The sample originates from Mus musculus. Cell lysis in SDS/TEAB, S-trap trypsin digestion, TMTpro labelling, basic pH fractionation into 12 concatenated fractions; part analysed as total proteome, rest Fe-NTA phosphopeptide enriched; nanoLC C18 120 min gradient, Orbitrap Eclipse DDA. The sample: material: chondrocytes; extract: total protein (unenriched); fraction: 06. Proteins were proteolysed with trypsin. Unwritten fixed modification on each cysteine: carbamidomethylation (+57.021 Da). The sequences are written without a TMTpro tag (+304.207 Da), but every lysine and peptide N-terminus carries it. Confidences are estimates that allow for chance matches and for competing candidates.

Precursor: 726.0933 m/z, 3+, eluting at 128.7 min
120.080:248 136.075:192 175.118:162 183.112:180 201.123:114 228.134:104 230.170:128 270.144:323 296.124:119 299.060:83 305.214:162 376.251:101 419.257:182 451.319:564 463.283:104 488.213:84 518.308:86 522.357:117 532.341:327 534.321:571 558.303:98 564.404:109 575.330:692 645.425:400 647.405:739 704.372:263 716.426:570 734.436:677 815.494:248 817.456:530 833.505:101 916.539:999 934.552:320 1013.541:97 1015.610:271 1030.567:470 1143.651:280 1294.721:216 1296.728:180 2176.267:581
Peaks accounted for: 120.080 -> immonium F; 175.118 -> y1; 183.112 -> int IS-H2O; 201.123 -> int IS; 228.134 -> int LN; 305.214 -> tag ion; 376.251 -> b1; 463.283 -> b2; 518.308 -> y4; 534.321 -> b3; 558.303 -> y5-NH3; 575.330 -> y5; 647.405 -> b4; 704.372 -> y6; 716.426 -> b5-H2O; 734.436 -> b5; 815.494 -> b6-H2O; 817.456 -> y7; 833.505 -> b6; 934.552 -> b7; 1013.541 -> y9-NH3; 1015.610 -> b8-H2O; 1030.567 -> y9; 1143.651 -> y10; 2176.267 -> p
What it could be: {"ASAISVTVLNVIEGPVFR": "99%"}
PTMs: only the fixed ones
Formula: C93[13C]7H167N23[15N]2O28
Share of listed intensity explained: 66%
Bonds covered: 14 of 17
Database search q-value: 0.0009
Protein: Desmoglein-1 (DSG1, Q02413)
Taxon: Homo sapiens